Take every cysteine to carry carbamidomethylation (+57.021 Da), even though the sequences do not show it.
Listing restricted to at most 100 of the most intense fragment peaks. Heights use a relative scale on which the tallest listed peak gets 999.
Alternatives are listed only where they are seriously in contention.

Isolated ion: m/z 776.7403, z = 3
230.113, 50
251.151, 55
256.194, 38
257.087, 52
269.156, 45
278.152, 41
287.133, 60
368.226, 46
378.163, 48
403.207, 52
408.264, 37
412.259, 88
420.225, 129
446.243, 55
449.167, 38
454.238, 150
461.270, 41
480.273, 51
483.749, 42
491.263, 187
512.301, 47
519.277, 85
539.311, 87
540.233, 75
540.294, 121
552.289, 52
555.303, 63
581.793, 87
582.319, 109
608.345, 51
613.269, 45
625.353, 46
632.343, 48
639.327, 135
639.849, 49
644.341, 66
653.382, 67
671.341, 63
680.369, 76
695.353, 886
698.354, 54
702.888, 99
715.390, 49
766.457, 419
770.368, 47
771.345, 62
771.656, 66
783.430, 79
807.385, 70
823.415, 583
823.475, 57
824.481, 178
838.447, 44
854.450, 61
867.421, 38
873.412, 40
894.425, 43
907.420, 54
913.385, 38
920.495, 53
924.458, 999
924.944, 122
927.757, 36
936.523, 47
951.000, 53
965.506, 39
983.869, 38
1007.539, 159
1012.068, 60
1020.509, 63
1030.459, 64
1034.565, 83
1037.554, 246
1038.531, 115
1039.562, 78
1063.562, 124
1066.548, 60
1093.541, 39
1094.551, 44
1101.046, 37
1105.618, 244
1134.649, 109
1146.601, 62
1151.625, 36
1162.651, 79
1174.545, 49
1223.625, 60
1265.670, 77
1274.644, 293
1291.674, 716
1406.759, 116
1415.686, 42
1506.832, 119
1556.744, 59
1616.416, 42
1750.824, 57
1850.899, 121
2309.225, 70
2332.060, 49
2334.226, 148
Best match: VVGFHLLGPNAGEITQGFAAAMK
Probability correct: 99%
PTMs: none
Mass error: -4.5 ppm
Intensity explained: 55%
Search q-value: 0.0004
Protein's organism: Mus musculus
Order not shown by the fragments: V1-H5, P9-N10, G17-F18, M22-K23
Ion assignments: {"y9": 924.458, "y7": 695.353, "b13": 1291.674, "y8": 823.415, "b7": 766.457, "b13-NH3": 1274.644, "y10": 1037.554, "b11": 1105.618, "y5": 491.263, "y4": 420.225, "b5": 540.294, "a12": 1134.649, "b14^2+": 702.888, "y10^2+": 519.277, "b10": 1034.565, "b12": 1162.651, "b6": 653.382, "y10-NH3": 1020.509, "int(TQG)": 287.133, "y12": 1223.625, "b8": 823.475, "int(HL)": 251.151, "y9-NH3": 907.420, "y4-NH3": 403.207, "int(TQ)": 230.113, "a5": 512.301, "y2": 278.152}

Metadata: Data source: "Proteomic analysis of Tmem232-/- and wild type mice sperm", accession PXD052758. The sample under study is from Mus musculus. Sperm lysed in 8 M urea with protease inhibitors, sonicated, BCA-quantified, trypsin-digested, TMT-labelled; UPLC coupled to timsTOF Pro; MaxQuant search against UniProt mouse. Conditions of this sample: material: sperm from caudal epididymis; time: 8 weeks old; multiplexed genotypes: Tmem232 knockout and wild type. Digestion was done with trypsin. Spectra from timsTOF Pro. Multiply charged fragments may be listed at their singly charged m/z, since the data were charge-deconvoluted.